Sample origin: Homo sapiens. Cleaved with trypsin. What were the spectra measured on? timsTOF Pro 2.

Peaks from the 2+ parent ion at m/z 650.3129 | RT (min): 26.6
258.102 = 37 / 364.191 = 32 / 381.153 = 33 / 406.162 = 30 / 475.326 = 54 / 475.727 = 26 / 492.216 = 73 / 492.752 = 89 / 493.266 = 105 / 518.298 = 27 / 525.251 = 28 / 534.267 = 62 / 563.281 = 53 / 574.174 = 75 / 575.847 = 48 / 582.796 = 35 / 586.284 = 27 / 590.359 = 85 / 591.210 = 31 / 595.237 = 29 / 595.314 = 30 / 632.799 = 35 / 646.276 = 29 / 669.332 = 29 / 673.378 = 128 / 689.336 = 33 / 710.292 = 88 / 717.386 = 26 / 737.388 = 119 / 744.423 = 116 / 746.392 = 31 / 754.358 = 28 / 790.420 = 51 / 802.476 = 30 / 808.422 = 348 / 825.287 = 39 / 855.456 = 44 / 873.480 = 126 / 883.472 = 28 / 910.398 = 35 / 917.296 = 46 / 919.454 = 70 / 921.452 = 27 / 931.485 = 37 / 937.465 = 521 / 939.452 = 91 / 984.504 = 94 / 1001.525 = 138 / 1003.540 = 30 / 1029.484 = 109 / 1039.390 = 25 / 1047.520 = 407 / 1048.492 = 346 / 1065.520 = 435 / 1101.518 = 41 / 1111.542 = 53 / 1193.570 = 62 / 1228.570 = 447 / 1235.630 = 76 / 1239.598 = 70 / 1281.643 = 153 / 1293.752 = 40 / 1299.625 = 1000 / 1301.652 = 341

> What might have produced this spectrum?
1. AYQEAM(+15.99)DISKK [99%]

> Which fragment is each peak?
- y_4, 475.326
- b_4, 492.216
- y_5, 590.359
- b_6, 710.292
- y_6, 737.388
- y_7-CH4SO, 744.423
- y_7-H2O, 790.420
- y_7, 808.422
- y_8-H2O, 919.454
- y_8, 937.465
- y_9-CH4SO, 1001.525
- y_9-H2O, 1047.520
- y_9-NH3, 1048.492
- y_9, 1065.520
- y_10, 1228.570
- prec, 1299.625

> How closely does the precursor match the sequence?
Error in ppm: -4.9 (calculated m/z 650.3161).

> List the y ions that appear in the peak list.
y4, y5, y6, y7, y8, y9 and y10.